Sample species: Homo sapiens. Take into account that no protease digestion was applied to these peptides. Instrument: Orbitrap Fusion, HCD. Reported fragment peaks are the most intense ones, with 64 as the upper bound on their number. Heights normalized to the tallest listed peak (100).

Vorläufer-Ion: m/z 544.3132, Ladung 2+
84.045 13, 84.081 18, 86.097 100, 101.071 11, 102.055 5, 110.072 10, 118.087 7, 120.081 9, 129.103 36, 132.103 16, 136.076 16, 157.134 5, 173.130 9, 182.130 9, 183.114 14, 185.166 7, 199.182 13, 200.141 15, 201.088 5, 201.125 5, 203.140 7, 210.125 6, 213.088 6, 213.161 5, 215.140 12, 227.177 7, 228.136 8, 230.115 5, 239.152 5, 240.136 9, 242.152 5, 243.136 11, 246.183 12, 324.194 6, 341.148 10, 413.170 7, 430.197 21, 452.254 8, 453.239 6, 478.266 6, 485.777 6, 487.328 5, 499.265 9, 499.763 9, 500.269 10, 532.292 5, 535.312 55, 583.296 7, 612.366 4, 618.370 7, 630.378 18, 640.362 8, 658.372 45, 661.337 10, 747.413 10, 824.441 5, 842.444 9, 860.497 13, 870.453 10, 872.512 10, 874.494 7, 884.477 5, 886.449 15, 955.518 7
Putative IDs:
#1 QVIEMLQKV	0.99
Modifications: none
Theoretical neutral mass: 1086.6107 Da
Precursor error: +1.0 ppm
Matched intensity: 43%
Bonds covered: 6 of 8
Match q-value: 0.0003
Organism: Homo sapiens
Peak identities:
84.045 13 imm. E-18, 84.081 18 imm. K-17, 86.097 100 imm. L/I, 101.071 11 a1, 102.055 5 imm. E, 110.072 10 ?, 118.087 7 y1, 120.081 9 ?, 129.103 36 ?, 132.103 16 ?, 136.076 16 ?, 157.134 5 ?, 173.130 9 ?, 182.130 9 ?, 183.114 14 ?, 185.166 7 ?, 199.182 13 ?, 200.141 15 a2, 201.088 5 ?, 201.125 5 ?, 203.140 7 ?, 210.125 6 b2-18, 213.088 6 ?, 213.161 5 ?, 215.140 12 ?, 227.177 7 ?, 228.136 8 b2, 230.115 5 ?, 239.152 5 ?, 240.136 9 ?, 242.152 5 ?, 243.136 11 ?, 246.183 12 y2, 324.194 6 b3-17, 341.148 10 ?, 413.170 7 ?, 430.197 21 ?, 452.254 8 b4-18, 453.239 6 b4-17, 478.266 6 ?, 485.777 6 b8^2+, 487.328 5 y4, 499.265 9 ?, 499.763 9 ?, 500.269 10 ?, 532.292 5 ?, 535.312 55 parent-18^2+, 583.296 7 b5-18, 612.366 4 ?, 618.370 7 y5, 630.378 18 ?, 640.362 8 ?, 658.372 45 ?, 661.337 10 ?, 747.413 10 y6, 824.441 5 b7-18, 842.444 9 b7, 860.497 13 y7, 870.453 10 ?, 872.512 10 ?, 874.494 7 ?, 884.477 5 ?, 886.449 15 ?, 955.518 7 ?